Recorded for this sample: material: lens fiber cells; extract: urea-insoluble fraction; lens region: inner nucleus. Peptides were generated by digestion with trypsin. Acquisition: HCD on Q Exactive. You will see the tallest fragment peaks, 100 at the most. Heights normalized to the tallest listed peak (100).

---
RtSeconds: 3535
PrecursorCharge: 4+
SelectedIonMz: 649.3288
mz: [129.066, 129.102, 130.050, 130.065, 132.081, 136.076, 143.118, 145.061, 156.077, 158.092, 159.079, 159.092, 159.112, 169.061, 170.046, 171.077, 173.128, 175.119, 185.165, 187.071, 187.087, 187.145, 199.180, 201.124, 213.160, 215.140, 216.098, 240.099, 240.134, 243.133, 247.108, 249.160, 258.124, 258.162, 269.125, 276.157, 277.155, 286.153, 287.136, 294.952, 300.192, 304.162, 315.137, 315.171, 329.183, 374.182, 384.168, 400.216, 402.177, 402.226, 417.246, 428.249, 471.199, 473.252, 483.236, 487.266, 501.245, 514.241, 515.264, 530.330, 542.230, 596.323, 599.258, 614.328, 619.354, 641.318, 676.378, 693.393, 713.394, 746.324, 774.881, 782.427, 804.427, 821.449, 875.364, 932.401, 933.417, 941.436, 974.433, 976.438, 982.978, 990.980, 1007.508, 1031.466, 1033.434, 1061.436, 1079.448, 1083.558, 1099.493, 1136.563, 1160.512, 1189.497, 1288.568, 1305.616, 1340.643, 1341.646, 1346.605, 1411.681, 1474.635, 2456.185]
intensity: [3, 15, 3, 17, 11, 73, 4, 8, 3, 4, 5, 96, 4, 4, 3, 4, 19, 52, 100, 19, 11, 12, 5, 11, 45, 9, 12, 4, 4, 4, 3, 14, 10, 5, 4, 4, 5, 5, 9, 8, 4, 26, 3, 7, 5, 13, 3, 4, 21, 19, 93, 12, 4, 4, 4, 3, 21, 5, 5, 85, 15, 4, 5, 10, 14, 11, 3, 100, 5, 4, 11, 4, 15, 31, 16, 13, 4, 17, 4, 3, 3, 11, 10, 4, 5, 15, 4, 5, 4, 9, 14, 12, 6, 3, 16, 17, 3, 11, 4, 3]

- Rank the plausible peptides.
  VLSGAWVGFEHAGFQ[Deamidated]GQ[Deamidated]QYILER
Est. probability: 98%

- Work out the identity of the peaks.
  {"129.066": "GA internal", "136.076": "imm. Y", "145.061": "SG internal", "158.092": "y_1-NH3", "159.092": "imm. W", "173.128": "LS-CO internal", "175.119": "y_1", "185.165": "a_2", "187.071": "Q[Deamidated]G internal", "201.124": "LS internal", "213.160": "b_2", "215.140": "LE-CO internal", "216.098": "SGA internal", "243.133": "LE internal", "249.160": "YI-CO internal", "258.124": "AW internal", "277.155": "YI internal", "286.153": "y_2-H2O", "287.136": "y_2-NH3", "300.192": "b_3", "304.162": "y_2", "329.183": "LSGA internal", "400.216": "y_3-NH3", "402.177": "SGAW internal", "402.226": "y_6-H2O²⁺", "417.246": "y_3", "428.249": "b_5", "471.199": "GFEH internal", "530.330": "y_4", "596.323": "b_6-H2O", "614.328": "b_6", "676.378": "y_5-NH3", "693.393": "y_5", "713.394": "b_7", "774.881": "y_13²⁺", "804.427": "y_6-NH3", "821.449": "y_6", "941.436": "y_16²⁺", "990.980": "y_17²⁺", "1007.508": "y_8", "1136.563": "y_9", "1340.643": "y_11", "1341.646": "y_11+i", "1411.681": "y_12"}

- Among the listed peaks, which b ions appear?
  b2, b3, b5, b6 and b7.